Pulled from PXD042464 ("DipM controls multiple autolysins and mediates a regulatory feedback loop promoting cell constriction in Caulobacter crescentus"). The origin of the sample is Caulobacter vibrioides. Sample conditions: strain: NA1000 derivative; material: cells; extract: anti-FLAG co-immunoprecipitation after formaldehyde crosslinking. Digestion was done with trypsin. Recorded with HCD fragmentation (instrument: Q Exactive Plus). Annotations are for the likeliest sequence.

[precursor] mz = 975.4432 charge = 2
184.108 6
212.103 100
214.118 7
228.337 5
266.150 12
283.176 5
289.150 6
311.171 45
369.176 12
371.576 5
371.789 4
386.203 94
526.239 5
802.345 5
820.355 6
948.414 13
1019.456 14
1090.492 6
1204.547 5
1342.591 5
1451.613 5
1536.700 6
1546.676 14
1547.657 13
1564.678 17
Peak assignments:
- PN-CO internal, 184.108
- PN internal, 212.103
- NV internal, 214.118
- y3+, 289.150
- PNV internal, 311.171
- y4-NH3+, 369.176
- y4+, 386.203
- b5-H2O+, 526.239
- b7-H2O+, 802.345
- b7+, 820.355
- b8+, 948.414
- b9+, 1019.456
- b10+, 1090.492
- b11+, 1204.547
- b13+, 1451.613
- b14-H2O+, 1546.676
- b14-NH3+, 1547.657
- b14+, 1564.678
Proposed peptides:
1. SFHTAFEQAANC[Carbamidomethyl]SIPNVG - 0.90
Modified residues: carbamidomethylation on C12 | Monoisotopic mass: 1948.8738 Da | Matched intensity: 90% | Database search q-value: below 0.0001 | Protein match: Uncharacterized protein (CCNA_01533, A0A0H3C7L3) | Location: 212-229 | Measured neutral mass: 1948.872 Da